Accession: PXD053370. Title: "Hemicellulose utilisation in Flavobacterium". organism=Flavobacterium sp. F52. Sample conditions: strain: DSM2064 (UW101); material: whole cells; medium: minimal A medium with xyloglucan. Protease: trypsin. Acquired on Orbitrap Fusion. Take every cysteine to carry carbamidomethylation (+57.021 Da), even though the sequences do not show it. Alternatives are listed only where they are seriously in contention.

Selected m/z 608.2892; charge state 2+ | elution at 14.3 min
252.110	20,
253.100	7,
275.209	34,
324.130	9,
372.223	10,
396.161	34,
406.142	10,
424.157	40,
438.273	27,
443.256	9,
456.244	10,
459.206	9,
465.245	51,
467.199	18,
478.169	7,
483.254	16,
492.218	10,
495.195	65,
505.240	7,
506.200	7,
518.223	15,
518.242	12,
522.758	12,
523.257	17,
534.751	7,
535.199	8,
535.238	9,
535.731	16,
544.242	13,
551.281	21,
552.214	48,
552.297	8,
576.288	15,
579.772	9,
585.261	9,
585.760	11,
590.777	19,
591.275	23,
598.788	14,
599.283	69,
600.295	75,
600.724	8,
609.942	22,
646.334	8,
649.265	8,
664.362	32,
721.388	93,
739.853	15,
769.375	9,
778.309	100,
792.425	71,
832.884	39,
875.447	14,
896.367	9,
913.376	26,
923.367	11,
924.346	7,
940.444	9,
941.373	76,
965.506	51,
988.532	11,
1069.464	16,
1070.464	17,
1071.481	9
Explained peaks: y2 at 275.209; DHA internal at 324.130; a4 at 396.161; b4-H2O at 406.142; b4 at 424.157; y3 at 438.273; y8-H2O^2 at 456.244; y8^2 at 465.245; a5 at 467.199; b5-NH3 at 478.169; b5 at 495.195; y9^2 at 522.758; b10^2 at 535.238; b6 at 552.214; y10^2 at 579.772; precursor-H2O^2 at 599.283; b7 at 649.265; y5 at 664.362; y6 at 721.388; b8 at 778.309; y7 at 792.425; a9 at 913.376; b9-H2O at 923.367; b9-NH3 at 924.346; b9 at 941.373; b10 at 1069.464; b10 M+1 at 1070.464
Rank 1: GNDHAGPEYKK (very high, 99%)
Mods: none
Formula: C52H78N16O18
Explained intensity: 61%
Cleavages seen: 10 of 10
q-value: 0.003
Precursor neutral mass: 1214.564 Da
Residues whose order the peaks leave open: none